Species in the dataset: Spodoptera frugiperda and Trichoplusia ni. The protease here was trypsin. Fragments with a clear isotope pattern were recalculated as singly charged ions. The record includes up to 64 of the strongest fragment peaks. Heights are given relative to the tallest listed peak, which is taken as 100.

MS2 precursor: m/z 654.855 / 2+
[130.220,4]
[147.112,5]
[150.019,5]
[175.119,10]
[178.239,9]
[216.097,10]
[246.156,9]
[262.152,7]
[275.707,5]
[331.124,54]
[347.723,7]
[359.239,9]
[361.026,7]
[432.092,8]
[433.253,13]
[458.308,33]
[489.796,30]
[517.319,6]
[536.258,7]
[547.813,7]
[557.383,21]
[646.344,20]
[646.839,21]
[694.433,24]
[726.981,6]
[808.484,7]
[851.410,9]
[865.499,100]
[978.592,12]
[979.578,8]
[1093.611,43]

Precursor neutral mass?
Neutral mass = 2 × (m/z − 1.00728) = 1307.695 Da.

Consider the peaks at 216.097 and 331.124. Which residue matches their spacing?
A residue mass of 115.027, that of asparagine (N) with deamidation, matches the observed gap of 115.027.

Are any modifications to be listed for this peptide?
Modified: yes (deamidation on N3).

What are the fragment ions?
175.119 (y1 +R) | 246.156 (y2 +A) | 359.239 (y3 +I) | 458.308 (y4 +V) | 557.383 (y5 +V) | 694.433 (y6 +H) | 347.723 (y6++) | 808.484 (y7 +N) | 865.499 (y8 +G) | 433.253 (y8++) | 978.592 (y9 +L) | 489.796 (y9++) | 1093.611 (y10 +N[Deamidated]) | 216.097 (b2 +TN) | 331.124 (b3 +N[Deamidated]) | 851.410 (b8) | 646.344 (p-NH3++)

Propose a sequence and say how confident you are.
TNN[Deamidated]LGNHVVIAR [0.99]

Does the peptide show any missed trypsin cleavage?
None were missed.